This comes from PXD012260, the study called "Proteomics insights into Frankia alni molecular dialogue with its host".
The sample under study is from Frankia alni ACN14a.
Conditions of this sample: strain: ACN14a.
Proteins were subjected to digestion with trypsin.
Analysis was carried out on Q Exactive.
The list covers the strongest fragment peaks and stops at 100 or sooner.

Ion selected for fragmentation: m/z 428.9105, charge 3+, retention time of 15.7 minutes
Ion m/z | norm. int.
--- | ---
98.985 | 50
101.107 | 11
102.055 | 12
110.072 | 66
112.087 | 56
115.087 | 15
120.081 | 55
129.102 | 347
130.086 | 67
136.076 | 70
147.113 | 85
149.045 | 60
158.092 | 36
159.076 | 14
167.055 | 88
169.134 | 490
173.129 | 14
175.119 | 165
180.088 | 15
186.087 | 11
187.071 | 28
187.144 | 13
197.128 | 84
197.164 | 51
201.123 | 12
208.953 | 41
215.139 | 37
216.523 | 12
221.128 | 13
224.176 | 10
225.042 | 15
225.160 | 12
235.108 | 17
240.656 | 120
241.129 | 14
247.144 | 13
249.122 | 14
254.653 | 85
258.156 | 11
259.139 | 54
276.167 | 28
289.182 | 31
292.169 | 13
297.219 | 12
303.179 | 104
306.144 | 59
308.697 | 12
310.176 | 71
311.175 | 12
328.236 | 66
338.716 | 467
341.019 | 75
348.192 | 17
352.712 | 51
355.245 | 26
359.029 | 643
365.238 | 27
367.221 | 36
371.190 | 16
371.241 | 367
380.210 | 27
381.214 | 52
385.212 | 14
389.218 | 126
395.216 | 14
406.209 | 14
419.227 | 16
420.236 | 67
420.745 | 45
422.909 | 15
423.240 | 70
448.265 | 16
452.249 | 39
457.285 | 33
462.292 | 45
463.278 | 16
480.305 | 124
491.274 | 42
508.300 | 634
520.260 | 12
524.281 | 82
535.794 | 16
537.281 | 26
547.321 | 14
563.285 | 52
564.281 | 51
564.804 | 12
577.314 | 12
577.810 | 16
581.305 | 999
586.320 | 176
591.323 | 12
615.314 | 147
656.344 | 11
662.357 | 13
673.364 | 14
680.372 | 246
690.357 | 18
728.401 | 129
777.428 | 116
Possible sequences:
1. LTRHPVGTFTR, 99%
Modifications: none
Formula: C57H93N19O15
Calculated monoisotopic mass: 1283.7099 Da
Mass error: -0.1 ppm
Observed mass: 1283.710 Da
Order taken from the database: none
Ion assignments: 110.07 -> immonium H, 112.09 -> immonium R-NH3, 120.08 -> immonium F, 158.09 -> y1-NH3, 159.08 -> int(GT), 175.12 -> y1, 187.14 -> a2, 197.13 -> b2-H2O, 215.14 -> b2, 221.13 -> int(TF-CO), 249.12 -> int(TF), 254.65 -> b4++, 258.16 -> y2-H2O, 259.14 -> y2-NH3, 276.17 -> y2, 303.18 -> b5++, 306.14 -> int(GTF), 352.71 -> b6++, 371.24 -> b3, 380.21 -> y7-H2O++, 389.22 -> y7++, 395.22 -> int(TRH), 406.21 -> y3-NH3, 422.91 -> parent-H2O+++, 423.24 -> y3, 480.31 -> a4, 491.27 -> b4-NH3, 508.30 -> b4, 524.28 -> y4, 535.79 -> y9++, 564.28 -> y5-NH3, 577.31 -> y10-H2O++, 577.81 -> y10-NH3++, 581.31 -> y5, 586.32 -> y10++, 662.36 -> y6-H2O, 680.37 -> y6, 777.43 -> y7
Likely interfering peptide: KLYAAYK [z=2] - 147.11 -> y1, 310.18 -> y2, 381.21 -> y3, 452.25 -> y4, 547.32 -> b5, 615.31 -> y5, 728.40 -> y6